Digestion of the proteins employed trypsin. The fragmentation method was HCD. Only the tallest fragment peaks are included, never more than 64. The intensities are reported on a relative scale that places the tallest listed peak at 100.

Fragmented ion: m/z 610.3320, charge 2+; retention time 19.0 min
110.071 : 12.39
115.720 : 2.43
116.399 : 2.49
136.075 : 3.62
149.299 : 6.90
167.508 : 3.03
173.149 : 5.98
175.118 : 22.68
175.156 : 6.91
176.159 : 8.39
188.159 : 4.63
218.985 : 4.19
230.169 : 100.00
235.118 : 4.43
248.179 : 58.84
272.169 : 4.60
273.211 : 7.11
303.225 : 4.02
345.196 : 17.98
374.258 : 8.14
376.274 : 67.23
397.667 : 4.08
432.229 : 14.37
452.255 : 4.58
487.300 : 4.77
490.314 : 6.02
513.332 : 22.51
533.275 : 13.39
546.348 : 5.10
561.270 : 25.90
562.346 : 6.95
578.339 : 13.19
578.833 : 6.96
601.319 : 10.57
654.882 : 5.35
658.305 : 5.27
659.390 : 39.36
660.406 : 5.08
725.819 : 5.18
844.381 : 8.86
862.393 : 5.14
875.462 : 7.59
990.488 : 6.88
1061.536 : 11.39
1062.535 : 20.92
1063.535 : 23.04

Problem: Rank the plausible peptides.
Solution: {"(+229.16)-DSEPGEK(+229.16)": 0.95}

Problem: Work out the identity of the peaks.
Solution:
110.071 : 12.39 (unknown)
115.720 : 2.43 (unknown)
116.399 : 2.49 (unknown)
136.075 : 3.62 (unknown)
149.299 : 6.90 (unknown)
167.508 : 3.03 (unknown)
173.149 : 5.98 (unknown)
175.118 : 22.68 (unknown)
175.156 : 6.91 (unknown)
176.159 : 8.39 (unknown)
188.159 : 4.63 (unknown)
218.985 : 4.19 (unknown)
230.169 : 100.00 (whole tag)
235.118 : 4.43 (unknown)
248.179 : 58.84 (unknown)
272.169 : 4.60 (unknown)
273.211 : 7.11 (unknown)
303.225 : 4.02 (unknown)
345.196 : 17.98 (b1)
374.258 : 8.14 (unknown)
376.274 : 67.23 (y1)
397.667 : 4.08 (unknown)
432.229 : 14.37 (b2)
452.255 : 4.58 (unknown)
487.300 : 4.77 (y2-H2O)
490.314 : 6.02 (unknown)
513.332 : 22.51 (unknown)
533.275 : 13.39 (a3)
546.348 : 5.10 (unknown)
561.270 : 25.90 (b3)
562.346 : 6.95 (unknown)
578.339 : 13.19 (unknown)
578.833 : 6.96 (unknown)
601.319 : 10.57 (prec-H2O++)
654.882 : 5.35 (unknown)
658.305 : 5.27 (unknown)
659.390 : 39.36 (y4)
660.406 : 5.08 (unknown)
725.819 : 5.18 (unknown)
844.381 : 8.86 (b6)
862.393 : 5.14 (unknown)
875.462 : 7.59 (y6)
990.488 : 6.88 (unknown)
1061.536 : 11.39 (unknown)
1062.535 : 20.92 (unknown)
1063.535 : 23.04 (unknown)

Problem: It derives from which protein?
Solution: Swi5-dependent recombination DNA repair protein 1 homolog (Sfr1, Q8BP27, Mus musculus), residues 185 to 191.